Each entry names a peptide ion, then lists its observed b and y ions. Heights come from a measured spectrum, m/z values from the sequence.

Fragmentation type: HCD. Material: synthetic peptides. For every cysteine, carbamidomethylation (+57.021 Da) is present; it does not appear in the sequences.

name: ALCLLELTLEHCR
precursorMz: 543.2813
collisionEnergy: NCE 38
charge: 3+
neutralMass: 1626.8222
mz: [175.119, 185.128, 236.608, 335.150, 345.159, 357.671, 408.195, 458.243, 464.737, 472.209, 529.258, 585.800, 601.251, 642.342, 714.335, 722.358, 815.383, 928.467, 1057.510, 1170.594, 1283.678]
height: [180, 270, 40, 220, 250, 70, 130, 30, 140, 570, 120, 140, 580, 40, 530, 30, 1000, 710, 640, 390, 10]
ion: ["y1", "b2", "y3(2+)", "y2", "b3", "y5(2+)", "y6(2+)", "b4", "y7(2+)", "y3", "y8(2+)", "y9(2+)", "y4", "y10(2+)", "y5", "y11(2+)", "y6", "y7", "y8", "y9", "y10"]

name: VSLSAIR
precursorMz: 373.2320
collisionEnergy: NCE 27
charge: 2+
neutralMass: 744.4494
mz: [175.119, 187.108, 280.182, 288.203, 359.240, 446.272, 559.356, 646.388]
height: [100, 220, 20, 30, 100, 610, 720, 1000]
ion: ["y1", "b2", "y5(2+)", "y2", "y3", "y4", "y5", "y6"]

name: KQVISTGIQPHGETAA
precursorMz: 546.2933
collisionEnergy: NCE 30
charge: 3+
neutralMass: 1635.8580
mz: [161.092, 257.161, 262.140, 278.676, 341.661, 356.229, 357.711, 405.691, 414.253, 462.233, 469.313, 478.282, 556.345, 585.263, 595.338, 623.849, 657.393, 682.315, 688.370, 714.414, 738.894, 774.412, 810.374, 827.499, 923.458, 955.557, 980.480]
height: [412, 82, 41, 10, 21, 237, 41, 21, 52, 21, 289, 21, 113, 124, 155, 103, 82, 464, 485, 701, 1000, 495, 82, 227, 10, 155, 21]
ion: ["y2", "b2", "y3", "b5(2+)", "y7(2+)", "b3", "b7(2+)", "y8(2+)", "b8(2+)", "y9(2+)", "b4", "b9(2+)", "b5", "y6", "b11(2+)", "b12(2+)", "b6", "y7", "b13(2+)", "b7", "b14(2+)", "b15(2+)", "y8", "b8", "y9", "b9", "y10"]

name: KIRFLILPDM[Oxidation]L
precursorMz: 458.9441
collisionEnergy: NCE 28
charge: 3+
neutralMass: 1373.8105
mz: [132.102, 279.137, 329.724, 386.266, 442.808, 491.217, 491.334, 548.847, 622.365, 658.440, 771.524, 884.608, 1096.688]
height: [280, 60, 50, 120, 510, 30, 50, 1000, 280, 40, 120, 260, 20]
ion: ["y1", "y2", "b5(2+)", "b6(2+)", "b7(2+)", "y4", "b8(2+)", "b9(2+)", "b10(2+)", "b5", "b6", "b7", "b9"]

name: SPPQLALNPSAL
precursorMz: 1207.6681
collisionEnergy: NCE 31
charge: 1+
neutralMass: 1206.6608
mz: [185.092, 282.145, 387.224, 410.203, 501.267, 523.287, 594.325, 707.409, 821.452, 918.504, 1023.583, 1076.573, 1120.636]
height: [260, 90, 490, 350, 210, 590, 1000, 970, 1000, 50, 60, 90, 170]
ion: ["b2", "b3", "y4", "b4", "y5", "b5", "b6", "b7", "b8", "b9", "y10", "b11", "y11"]

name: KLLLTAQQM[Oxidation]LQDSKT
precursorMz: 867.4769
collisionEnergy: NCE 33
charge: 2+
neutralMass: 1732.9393
mz: [242.186, 248.160, 335.193, 355.270, 448.782, 450.219, 468.354, 522.299, 569.402, 578.278, 640.439, 691.362, 768.498, 838.398, 896.556, 966.456, 1043.592, 1094.515, 1156.676, 1165.552, 1266.599, 1284.734, 1379.683, 1492.768]
height: [454, 591, 682, 1000, 91, 591, 909, 182, 409, 364, 409, 409, 364, 182, 318, 182, 273, 182, 182, 364, 454, 91, 136, 45]
ion: ["b2", "y2", "y3", "b3", "b8(2+)", "y4", "b4", "b9(2+)", "b5", "y5", "b6", "y6", "b7", "y7", "b8", "y8", "b9", "y9", "b10", "y10", "y11", "b11", "y12", "y13"]